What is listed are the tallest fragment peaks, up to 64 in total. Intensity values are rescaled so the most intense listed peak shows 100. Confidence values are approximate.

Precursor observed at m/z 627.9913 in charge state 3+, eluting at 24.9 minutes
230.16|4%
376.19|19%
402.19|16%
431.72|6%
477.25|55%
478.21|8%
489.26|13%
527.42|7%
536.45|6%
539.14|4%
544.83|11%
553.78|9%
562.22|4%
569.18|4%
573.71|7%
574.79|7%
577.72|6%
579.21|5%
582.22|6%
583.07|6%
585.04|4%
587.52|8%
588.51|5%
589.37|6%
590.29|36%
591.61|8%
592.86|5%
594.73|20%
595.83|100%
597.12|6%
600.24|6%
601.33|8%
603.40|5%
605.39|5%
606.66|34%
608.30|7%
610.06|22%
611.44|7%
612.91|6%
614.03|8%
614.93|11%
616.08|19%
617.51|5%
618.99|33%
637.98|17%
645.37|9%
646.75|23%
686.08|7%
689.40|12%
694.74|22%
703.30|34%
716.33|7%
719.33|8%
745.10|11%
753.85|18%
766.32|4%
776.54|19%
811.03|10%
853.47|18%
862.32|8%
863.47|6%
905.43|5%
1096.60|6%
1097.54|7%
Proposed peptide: NM[+15.9949]NK[+229.1629]EDEGEITK[+229.1629] [confident]
Modified residues: oxidation on M2, a TMT 6/10/11-plex tag on K4 and a TMT 6/10/11-plex tag on K12; Monoisotopic mass: 1880.9555 Da; Error: -1.8 ppm; Backbone bonds with an ion: 7 of 11; Order not shown by the fragments: N1-M2, N3-E5, T11-K12
Interpreted peaks:
y1 or b3 376.19
b5^2 431.72
y2 477.25
y2 13C 478.21
b6^2 489.26
b7-H2O^2 544.83
b7^2 553.78
b8^2 582.22
y3 590.29
b9-H2O^2 637.98
b9^2 646.75
b10-NH3^2 or b10-H2O^2 694.74
b10^2 703.30
b4-NH3 716.33
y4 719.33
b11^2 or y9^2 753.85
y5 776.54
y10^2 811.03
b5 862.32
y6 905.43

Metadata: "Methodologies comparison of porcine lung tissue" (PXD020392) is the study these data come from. Species of origin: Sus scrofa domesticus. Recorded for this sample: material: lung tissue; tmt mix: control and hydrogen sulfide inhalation lung samples; fraction: fraction 4. Digestion: trypsin. Acquisition: CID on Orbitrap Fusion Lumos. Fragment masses are of low resolution, good to about 0.5 m/z.